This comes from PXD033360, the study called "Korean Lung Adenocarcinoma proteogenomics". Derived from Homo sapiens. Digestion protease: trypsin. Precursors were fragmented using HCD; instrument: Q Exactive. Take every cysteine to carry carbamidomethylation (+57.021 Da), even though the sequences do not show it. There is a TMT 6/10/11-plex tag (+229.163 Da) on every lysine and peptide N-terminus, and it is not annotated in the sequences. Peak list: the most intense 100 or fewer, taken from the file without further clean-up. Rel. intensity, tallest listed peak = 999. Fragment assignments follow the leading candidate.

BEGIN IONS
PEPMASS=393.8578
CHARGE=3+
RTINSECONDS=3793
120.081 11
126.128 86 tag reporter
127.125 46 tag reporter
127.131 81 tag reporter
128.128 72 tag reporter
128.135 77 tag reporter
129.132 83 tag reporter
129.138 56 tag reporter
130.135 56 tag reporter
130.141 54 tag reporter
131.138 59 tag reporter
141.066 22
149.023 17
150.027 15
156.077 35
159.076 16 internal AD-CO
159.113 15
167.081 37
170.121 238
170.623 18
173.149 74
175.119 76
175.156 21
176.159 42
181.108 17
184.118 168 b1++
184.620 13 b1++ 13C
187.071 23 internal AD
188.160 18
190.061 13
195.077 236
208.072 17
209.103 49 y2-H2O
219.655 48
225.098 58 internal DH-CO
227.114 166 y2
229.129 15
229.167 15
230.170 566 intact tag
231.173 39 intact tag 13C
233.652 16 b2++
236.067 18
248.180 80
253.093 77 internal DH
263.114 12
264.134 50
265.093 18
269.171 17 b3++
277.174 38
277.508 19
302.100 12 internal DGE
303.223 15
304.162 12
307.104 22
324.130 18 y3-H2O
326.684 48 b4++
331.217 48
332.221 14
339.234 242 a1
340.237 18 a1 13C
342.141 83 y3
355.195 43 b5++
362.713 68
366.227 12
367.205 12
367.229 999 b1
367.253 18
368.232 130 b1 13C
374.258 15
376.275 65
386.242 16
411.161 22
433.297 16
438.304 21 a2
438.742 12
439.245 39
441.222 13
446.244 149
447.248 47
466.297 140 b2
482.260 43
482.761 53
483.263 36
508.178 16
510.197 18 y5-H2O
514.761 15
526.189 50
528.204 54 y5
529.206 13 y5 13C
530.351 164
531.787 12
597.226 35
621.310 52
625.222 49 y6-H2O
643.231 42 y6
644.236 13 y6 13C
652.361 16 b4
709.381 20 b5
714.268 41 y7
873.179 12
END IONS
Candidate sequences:
#1 HVADGEDHA, high, 99%
Molecular formula: C46[13C]4H75N14[15N]O18
Calculated mass: 1178.5519 Da
Mass error: -0.3 ppm
Backbone bonds with an ion: 7 of 8
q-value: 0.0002
Protein's organism: Homo sapiens
Neutral mass: 1178.552 Da
Stretches of unproven order: H8-A9